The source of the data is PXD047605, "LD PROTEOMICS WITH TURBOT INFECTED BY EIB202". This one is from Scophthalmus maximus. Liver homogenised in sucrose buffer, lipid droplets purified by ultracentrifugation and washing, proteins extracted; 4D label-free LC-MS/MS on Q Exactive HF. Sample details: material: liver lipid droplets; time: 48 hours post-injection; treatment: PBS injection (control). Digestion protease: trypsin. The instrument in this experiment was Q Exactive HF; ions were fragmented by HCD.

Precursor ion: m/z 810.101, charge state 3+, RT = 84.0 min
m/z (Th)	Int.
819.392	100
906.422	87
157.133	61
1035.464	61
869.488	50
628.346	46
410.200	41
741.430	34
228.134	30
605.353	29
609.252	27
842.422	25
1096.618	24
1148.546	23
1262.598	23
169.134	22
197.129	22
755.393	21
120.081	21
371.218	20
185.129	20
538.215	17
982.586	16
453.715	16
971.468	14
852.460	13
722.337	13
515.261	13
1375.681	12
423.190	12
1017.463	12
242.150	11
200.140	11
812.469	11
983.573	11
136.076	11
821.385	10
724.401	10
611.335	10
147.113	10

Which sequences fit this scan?
* AIPVFGNLLQLNLESPLADM[Oxidation]EK, firm, 99%

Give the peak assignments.
120.081 imm. F, 147.113 y1, 157.133 a2, 169.134 int. PV-28, 185.129 b2, 197.129 int. PV, 200.140 int. NL-28, 228.134 int. NL, 242.150 int. LQ, 410.200 y7(2+), 423.190 y3, 453.715 y8(2+), 515.261 int. PVFGN, 538.215 y4, 609.252 y5, 628.346 int. PVFGNL, 722.337 y6, 755.393 y7-64, 812.469 b8, 819.392 y7, 842.422 y8-64, 906.422 y8, 971.468 y9-64, 1017.463 y9-18, 1035.464 y9, 1148.546 y10, 1262.598 y11, 1375.681 y12

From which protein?
Putative cytochrome P450 2F2-like (SMAX5B_017802, A0A2U9BX98), residues 33 to 54; the same sequence is also encoded elsewhere (other genes: 1).